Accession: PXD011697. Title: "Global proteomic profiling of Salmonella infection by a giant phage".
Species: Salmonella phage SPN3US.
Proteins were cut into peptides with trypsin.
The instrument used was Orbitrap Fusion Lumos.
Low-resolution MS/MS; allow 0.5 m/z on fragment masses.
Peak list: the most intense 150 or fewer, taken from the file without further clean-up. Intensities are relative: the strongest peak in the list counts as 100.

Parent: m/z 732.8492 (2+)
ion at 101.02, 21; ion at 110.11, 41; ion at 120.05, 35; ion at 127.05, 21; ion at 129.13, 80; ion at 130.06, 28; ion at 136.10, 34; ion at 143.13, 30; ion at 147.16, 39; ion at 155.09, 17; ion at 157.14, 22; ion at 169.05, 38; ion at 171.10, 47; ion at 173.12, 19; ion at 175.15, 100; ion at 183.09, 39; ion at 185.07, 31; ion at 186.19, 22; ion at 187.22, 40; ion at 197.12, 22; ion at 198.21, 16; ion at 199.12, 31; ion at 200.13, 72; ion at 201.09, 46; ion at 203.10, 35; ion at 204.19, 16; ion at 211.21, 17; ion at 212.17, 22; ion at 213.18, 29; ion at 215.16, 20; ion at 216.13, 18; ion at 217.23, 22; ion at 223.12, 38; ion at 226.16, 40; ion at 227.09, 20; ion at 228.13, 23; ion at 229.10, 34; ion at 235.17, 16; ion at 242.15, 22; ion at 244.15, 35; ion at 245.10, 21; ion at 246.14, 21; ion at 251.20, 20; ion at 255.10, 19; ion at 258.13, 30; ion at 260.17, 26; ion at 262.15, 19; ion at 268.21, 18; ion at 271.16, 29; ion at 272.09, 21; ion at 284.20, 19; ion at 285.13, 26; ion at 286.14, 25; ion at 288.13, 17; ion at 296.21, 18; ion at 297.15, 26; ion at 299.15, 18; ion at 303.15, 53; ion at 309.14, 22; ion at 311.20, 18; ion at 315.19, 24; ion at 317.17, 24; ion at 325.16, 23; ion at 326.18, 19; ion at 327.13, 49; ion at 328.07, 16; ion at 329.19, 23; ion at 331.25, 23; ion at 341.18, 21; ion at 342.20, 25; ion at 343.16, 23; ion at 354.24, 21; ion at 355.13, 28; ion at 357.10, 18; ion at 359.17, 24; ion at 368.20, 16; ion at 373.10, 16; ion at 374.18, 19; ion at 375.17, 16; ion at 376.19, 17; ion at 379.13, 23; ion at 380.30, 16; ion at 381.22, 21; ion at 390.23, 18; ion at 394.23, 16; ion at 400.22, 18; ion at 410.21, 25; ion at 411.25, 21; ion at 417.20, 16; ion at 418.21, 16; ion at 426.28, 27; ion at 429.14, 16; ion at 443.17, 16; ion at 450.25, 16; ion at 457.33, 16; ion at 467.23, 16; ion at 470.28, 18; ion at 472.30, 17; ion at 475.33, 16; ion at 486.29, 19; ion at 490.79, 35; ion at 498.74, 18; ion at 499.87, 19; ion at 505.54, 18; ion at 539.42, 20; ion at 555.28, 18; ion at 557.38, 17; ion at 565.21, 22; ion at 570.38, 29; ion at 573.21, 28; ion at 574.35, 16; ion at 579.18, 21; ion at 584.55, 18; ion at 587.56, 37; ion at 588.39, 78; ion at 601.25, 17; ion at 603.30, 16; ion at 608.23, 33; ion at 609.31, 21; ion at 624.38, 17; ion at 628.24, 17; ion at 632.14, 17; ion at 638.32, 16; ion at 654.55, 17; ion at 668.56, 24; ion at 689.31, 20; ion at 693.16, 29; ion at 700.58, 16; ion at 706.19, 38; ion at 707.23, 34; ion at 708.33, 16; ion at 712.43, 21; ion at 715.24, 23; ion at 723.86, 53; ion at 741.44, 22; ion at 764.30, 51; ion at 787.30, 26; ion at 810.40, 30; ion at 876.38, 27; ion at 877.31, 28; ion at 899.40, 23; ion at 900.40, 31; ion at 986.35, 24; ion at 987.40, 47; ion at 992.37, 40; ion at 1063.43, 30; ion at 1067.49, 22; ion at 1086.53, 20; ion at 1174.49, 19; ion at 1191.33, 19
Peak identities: 175.15 y(1) +R, 303.15 y(3) +GA, 418.21 y(4) +N(deam), 565.21 y(5) +F, 764.30 y(7) +AQ, 992.37 y(9) +DI, 1063.43 y(10) +A, 203.10 b(2) +AM, 331.25 b(4) +AG, 588.39 b(7) +AAD, 900.40 b(10) +IAQ, 157.14 y(1)-H2O, 228.13 y(2)-H2O, 285.13 y(3)-H2O, 400.22 y(4)-H2O, 185.07 b(2)-H2O, 374.18 a(5), 246.14 y(2) or a(3), 723.86 precursor-H2O^2+, 120.05 imm(F)
Interpretation: AMAGAADIAQFN(deam)GAR - 0.98
Formula: C61H97N19O21S
Precursor error: +0.8 ppm
Share of listed intensity explained: 19%
Cleavages seen: 10 of 14
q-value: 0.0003
Observed mass: 1463.684 Da
Order not shown by the fragments: A1-M2, A3-G4, A9-Q10, G13-A14